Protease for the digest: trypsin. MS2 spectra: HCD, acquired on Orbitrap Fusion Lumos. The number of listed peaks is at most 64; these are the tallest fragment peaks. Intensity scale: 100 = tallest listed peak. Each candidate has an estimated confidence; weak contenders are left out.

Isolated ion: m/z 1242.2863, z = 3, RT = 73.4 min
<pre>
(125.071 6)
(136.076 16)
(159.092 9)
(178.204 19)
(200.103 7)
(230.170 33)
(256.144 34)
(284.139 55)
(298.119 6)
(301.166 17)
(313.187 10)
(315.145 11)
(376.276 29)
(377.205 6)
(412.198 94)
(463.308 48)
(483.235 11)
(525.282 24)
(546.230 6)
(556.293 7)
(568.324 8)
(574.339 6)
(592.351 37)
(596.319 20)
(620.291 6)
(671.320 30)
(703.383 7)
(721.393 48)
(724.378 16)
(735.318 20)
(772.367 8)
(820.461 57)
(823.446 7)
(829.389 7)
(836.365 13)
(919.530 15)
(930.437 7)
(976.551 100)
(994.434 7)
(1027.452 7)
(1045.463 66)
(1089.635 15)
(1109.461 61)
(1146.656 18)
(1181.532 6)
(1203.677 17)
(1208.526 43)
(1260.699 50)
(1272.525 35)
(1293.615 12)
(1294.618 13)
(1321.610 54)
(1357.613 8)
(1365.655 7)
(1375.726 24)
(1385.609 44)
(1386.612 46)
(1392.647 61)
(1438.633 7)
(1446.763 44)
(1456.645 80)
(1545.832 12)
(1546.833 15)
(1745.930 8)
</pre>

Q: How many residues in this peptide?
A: Number of residues: 31.

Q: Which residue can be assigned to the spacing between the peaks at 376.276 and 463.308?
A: The match is serine (S): gap 87.032, residue mass 87.032.

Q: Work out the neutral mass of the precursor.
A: Using (m/z − 1.00728) × 3, the mass is 3723.837 Da.

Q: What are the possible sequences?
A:
1. [TMT6plex]-M[Oxidation]NEDTGTDYLAPWQLAQVADGGGIGVVEESK[TMT6plex] (confidence 0.99)

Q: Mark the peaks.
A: 136.076 Y immonium | 159.092 W immonium | 200.103 internal AQ | 230.170 tag ion | 256.144 internal PW-CO | 284.139 internal PW | 313.187 internal QLA | 315.145 internal WQ | 376.276 y1 | 377.205 b1 | 412.198 internal PWQ | 463.308 y2 | 483.235 internal APWQ | 525.282 internal PWQL | 556.293 b3-CH4SO | 574.339 y3-H2O | 592.351 y3 | 596.319 internal PWQLA | 620.291 b3 | 671.320 b4-CH4SO | 703.383 y4-H2O | 721.393 y4 | 724.378 internal PWQLAQ | 735.318 b4 | 772.367 b5-CH4SO | 820.461 y5 | 829.389 b6-CH4SO | 836.365 b5 | 919.530 y6 | 930.437 b7-CH4SO | 976.551 y7 | 994.434 b7 | 1045.463 b8-CH4SO | 1089.635 y8 | 1109.461 b8 | 1146.656 y9 | 1203.677 y10 | 1208.526 b9-CH4SO | 1260.699 y11 | 1272.525 b9 | 1321.610 b10-CH4SO | 1357.613 a10 | 1375.726 y12 | 1385.609 b10 | 1386.612 b10 isotope | 1392.647 b11-CH4SO | 1438.633 b11-H2O | 1446.763 y13 | 1456.645 b11 | 1545.832 y14 | 1546.833 y14 isotope

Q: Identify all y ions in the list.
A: y1, y2, y3, y4, y5, y6, y7, y8, y9, y10, y11, y12, y13 and y14.

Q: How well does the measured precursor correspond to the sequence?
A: m/z calculated: 1242.2854. Resulting error: +0.7 ppm.

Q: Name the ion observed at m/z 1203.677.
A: m/z 1203.677 is identified as y10, representing the last 10 residues (GGIGVVEESK), charge 1+.

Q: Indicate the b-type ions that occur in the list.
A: b1, b3, b4, b5, b7, b8, b9, b10 and b11.